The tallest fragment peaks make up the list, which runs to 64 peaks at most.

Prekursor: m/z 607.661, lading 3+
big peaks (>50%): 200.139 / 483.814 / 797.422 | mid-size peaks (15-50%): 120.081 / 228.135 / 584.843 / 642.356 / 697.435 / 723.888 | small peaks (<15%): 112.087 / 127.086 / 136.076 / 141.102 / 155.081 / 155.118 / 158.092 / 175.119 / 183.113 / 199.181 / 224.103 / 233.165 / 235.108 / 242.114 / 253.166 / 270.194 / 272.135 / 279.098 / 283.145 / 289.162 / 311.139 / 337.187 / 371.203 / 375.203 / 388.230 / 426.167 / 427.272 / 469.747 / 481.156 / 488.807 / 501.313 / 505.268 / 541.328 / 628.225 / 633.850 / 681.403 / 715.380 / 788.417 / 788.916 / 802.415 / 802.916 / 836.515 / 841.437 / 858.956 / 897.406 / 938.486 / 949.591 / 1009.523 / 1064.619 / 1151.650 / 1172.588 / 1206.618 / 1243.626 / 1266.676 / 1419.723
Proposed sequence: NIFYDSDIRPVIVGGR (confident, 99%)
Modified residues: none
Elemental formula: C82H129N23O24
Cleavages seen: 12 of 15
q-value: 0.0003
Fragment matches: 112.087 = imm. R-17 | 120.081 = imm. F | 136.076 = imm. Y | 158.092 = y_1-17 | 175.119 = y_1 | 200.139 = a_2 | 228.135 = b_2 | 270.194 = int. IR | 272.135 = y_3-17 | 279.098 = int. YD | 283.145 = int. FY-28 | 289.162 = y_3 | 311.139 = int. FY | 371.203 = y_4-17 | 375.203 = b_3 | 388.230 = y_4 | 426.167 = int. FYD | 427.272 = y_8^2 | 481.156 = int. YDSD | 483.814 = y_9^2 | 501.313 = y_5 | 541.328 = y_10^2 | 584.843 = y_11^2 | 642.356 = y_12^2 | 697.435 = y_7 | 715.380 = y_13-17^2 | 723.888 = y_13^2 | 788.417 = y_14-18^2 | 788.916 = y_14-17^2 | 797.422 = y_14^2 | 836.515 = y_8-17 | 949.591 = y_9-17 | 1064.619 = y_10-17 | 1151.650 = y_11-17 | 1266.676 = y_12-17

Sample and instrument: Proteins were proteolysed with trypsin. Tandem mass spectra were obtained on Orbitrap Exploris 480 by means of HCD fragmentation.